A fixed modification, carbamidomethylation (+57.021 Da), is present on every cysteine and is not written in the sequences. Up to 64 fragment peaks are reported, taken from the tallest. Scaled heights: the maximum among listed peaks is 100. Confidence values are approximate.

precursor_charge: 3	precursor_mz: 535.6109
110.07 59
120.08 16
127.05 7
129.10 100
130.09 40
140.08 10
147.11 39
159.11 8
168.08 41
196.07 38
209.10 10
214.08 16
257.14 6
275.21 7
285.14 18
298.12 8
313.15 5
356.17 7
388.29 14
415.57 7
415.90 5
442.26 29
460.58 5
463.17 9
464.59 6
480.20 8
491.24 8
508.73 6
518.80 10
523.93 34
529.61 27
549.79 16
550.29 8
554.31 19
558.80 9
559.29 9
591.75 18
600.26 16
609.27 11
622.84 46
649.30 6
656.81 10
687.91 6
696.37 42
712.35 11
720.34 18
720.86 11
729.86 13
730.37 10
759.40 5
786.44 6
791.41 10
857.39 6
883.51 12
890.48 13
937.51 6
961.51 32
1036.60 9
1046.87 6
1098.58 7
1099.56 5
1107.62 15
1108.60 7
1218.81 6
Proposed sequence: (ac)-GNFHAVYRDDLKK
How sure: 0.99
Modified residues: acetylation on the N-terminus
Elemental formula: C72H109N21O21
Monoisotopic mass: 1603.8107 Da
Error: +0.1 ppm
Matched intensity: 60%
Backbone bonds with an ion: 8 of 12
Protein: Protein S100-A8 (S100A8, P05109)
Position in protein: 24-36
Species: Homo sapiens
Residues the ladder does not order: G1-N2, Y7-D10
Explained peaks: 129.10 is y1-H2O | 110.07 is imm(H) | 622.84 is y10²⁺ | 696.37 is y11²⁺ | 130.09 is y1-NH3 | 147.11 is y1 | 196.07 is b2-H2O | 529.61 is prec-H2O³⁺ | 554.31 is y9²⁺ | 285.14 is internal FH | 120.08 is imm(F) | 214.08 is b2 | 600.26 is b10-H2O²⁺ | 1107.62 is y9 | 388.29 is y3 | 729.86 is b12²⁺ | 720.86 is b12-H2O²⁺ | 609.27 is b10²⁺ | 656.81 is b11-H2O²⁺ | 518.80 is y8²⁺ | 209.10 is internal HA | 1036.60 is y8 | 480.20 is b4-H2O | 275.21 is y2 | 356.17 is internal FHA | 937.51 is y7 | 464.59 is y11³⁺ | 257.14 is internal FH-CO

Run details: Sample species: Homo sapiens. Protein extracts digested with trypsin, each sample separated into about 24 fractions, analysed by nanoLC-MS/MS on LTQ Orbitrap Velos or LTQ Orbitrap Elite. The peptides come from proteins digested with trypsin. The method of fragmentation was HCD.